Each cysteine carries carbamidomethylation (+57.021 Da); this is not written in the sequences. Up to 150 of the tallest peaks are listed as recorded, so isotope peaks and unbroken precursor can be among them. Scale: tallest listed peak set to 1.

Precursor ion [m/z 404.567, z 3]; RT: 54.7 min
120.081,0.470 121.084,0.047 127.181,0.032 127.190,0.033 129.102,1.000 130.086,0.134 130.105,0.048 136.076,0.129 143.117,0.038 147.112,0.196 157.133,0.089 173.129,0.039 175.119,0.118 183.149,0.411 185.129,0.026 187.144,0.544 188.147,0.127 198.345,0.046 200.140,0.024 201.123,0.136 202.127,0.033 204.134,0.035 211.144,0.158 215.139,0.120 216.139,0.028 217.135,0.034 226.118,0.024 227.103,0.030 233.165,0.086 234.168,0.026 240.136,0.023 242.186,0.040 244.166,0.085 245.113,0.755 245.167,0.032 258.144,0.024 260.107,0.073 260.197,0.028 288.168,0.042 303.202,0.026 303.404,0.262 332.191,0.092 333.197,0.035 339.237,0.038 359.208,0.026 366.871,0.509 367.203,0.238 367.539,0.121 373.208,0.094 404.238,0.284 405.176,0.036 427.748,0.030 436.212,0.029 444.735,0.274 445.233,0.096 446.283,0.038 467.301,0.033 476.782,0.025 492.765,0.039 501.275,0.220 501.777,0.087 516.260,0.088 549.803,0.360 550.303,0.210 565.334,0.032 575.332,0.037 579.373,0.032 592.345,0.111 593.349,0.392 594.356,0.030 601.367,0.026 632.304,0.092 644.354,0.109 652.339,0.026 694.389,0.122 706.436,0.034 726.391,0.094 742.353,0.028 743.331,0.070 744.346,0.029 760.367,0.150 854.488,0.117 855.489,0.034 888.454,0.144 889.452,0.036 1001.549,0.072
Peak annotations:
  245.113 y2+
  373.208 y3+
  632.304 y5+
  760.367 y6+
  888.454 y7+
  444.735 y7++
  1001.549 y8+
  501.275 y8++
  549.803 y9++
  366.871 y9+++
  211.144 b2+
  227.103 y2-H2O+
  742.353 y6-H2O+
  743.331 y6-NH3+
  492.765 y8-NH3++
  183.149 a2+
  339.237 internal PIK
  467.301 internal PIKQ
  516.260 internal KQCV
  367.203 y9+++ iso1
  367.539 y9+++ iso2
  445.233 y7++ iso1
  501.777 y8++ iso1
  550.303 y9++ iso1
  889.452 y7+ iso1
Leading candidate: IPIKQCVKPE
Assignment confidence: high
PTMs: only the fixed ones
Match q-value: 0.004
Precursor neutral mass: 1210.679 Da
Residues the ladder does not order: C6-V7, P9-E10

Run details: Enzyme: trypsin. Fragmented using HCD.